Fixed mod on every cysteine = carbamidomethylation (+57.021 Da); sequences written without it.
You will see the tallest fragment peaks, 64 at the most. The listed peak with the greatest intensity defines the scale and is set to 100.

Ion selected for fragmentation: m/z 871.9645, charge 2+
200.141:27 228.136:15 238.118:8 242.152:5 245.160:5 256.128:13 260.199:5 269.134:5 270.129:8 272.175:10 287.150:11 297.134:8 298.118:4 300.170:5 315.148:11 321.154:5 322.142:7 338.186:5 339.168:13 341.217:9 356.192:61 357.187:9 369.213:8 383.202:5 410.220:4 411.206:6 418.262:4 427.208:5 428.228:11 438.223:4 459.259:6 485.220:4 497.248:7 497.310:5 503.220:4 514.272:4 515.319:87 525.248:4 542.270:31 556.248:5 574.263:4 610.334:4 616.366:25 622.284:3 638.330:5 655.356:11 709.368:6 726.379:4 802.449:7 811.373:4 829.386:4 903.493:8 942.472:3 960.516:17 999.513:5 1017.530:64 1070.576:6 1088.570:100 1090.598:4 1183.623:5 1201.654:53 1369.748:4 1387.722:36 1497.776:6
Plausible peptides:
1) NLQWIAGGTWTPSALK (prob. 0.99)
Mass error: -0.4 ppm
Intensity explained: 79%
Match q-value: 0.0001
Peak labels: 200.141 a2, 228.136 b2, 238.118 PSA-H2O internal, 242.152 LQ internal, 256.128 PSA internal, 260.199 y2, 272.175 WI-CO internal, 300.170 WI internal, 338.186 b3-H2O, 339.168 b3-NH3, 356.192 b3, 369.213 PSAL internal, 418.262 y4, 428.228 LQW internal, 497.310 y5-H2O, 515.319 y5, 525.248 b4-NH3, 542.270 b4, 616.366 y6, 638.330 b5-NH3, 655.356 b5, 709.368 b6-NH3, 802.449 y7, 903.493 y8, 960.516 y9, 999.513 y10-H2O, 1017.530 y10, 1070.576 y11-H2O, 1088.570 y11, 1201.654 y12, 1387.722 y13, 1497.776 y14-H2O

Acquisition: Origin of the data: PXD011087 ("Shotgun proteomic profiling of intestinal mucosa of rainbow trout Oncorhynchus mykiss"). The sample originates from Oncorhynchus mykiss. Conditions of this sample: material: posterior intestinal mucosa; treatment: mock exposure (sterile tryptic soya broth); time: 3 days post exposure; extract: FASP tryptic digest. Digest: trypsin. Note that the instrument was TripleTOF 5600.